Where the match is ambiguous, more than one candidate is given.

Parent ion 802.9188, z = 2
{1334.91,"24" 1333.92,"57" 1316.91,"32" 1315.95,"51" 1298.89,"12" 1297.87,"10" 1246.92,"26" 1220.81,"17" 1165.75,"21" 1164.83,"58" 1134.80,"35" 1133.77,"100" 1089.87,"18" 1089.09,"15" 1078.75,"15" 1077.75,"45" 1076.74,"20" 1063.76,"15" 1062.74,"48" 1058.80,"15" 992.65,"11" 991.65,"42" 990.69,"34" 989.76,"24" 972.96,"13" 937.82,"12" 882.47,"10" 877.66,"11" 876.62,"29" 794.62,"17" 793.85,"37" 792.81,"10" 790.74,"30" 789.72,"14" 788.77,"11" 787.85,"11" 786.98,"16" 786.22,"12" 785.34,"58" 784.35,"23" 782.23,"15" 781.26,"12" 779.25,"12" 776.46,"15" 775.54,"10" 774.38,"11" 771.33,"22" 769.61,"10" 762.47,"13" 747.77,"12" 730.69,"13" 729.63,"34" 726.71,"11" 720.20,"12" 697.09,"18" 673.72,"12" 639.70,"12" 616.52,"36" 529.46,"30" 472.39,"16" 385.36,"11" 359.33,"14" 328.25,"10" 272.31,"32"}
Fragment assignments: y(2) +PR = 272.31 | y(3) +I = 385.36 | y(4) +S = 472.39 | y(5) +G = 529.46 | y(6) +S = 616.52 | y(7) +L = 729.63 | y(9) +NM[+15.9949] = 990.69 | y(10) +S = 1077.75 | y(11) +S = 1164.83 | y(12)^2 +L = 639.70 | y(13)^2 +D = 697.09 | b(3) +VLD = 328.25 | b(9) = 989.76 | b(10) +S = 1076.74 | b(11) +G = 1133.77 | b(12) +S = 1220.81 | b(13) +I = 1333.92 | b(10)-H2O = 1058.80 | b(13)-H2O = 1315.95 | y(8) or b(8) = 876.62 | precursor-H2O^2 = 793.85 | y(7)+i = 730.69 | y(10)+i = 1078.75 | b(11)+i = 1134.80 | y(11)+i = 1165.75 | b(13)-H2O+i = 1316.91 | b(13)+i = 1334.91
Peptide candidates: {"VLDLSSNM[+15.9949]LSGSIPR": "high, 99%"}
Modifications: oxidation on M8
Monoisotopic mass: 1603.8240 Da
Error: -0.6 ppm
Share of listed intensity explained: 57%
Cleavages seen: 11 of 14
Residues the ladder does not order: V1-L2, N7-M8, P14-R15

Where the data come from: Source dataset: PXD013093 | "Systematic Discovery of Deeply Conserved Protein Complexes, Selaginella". Taxonomy: Selaginella moellendorffii. Conditions of this sample: run type: fraction series; material: green tissue; extract: native protein extract, size exclusion chromatography; fraction: SEC fraction 23. Proteolysis: trypsin. Measurements were performed with Orbitrap Fusion Lumos as the instrument. MS2 resolution: low (0.5 m/z tolerance).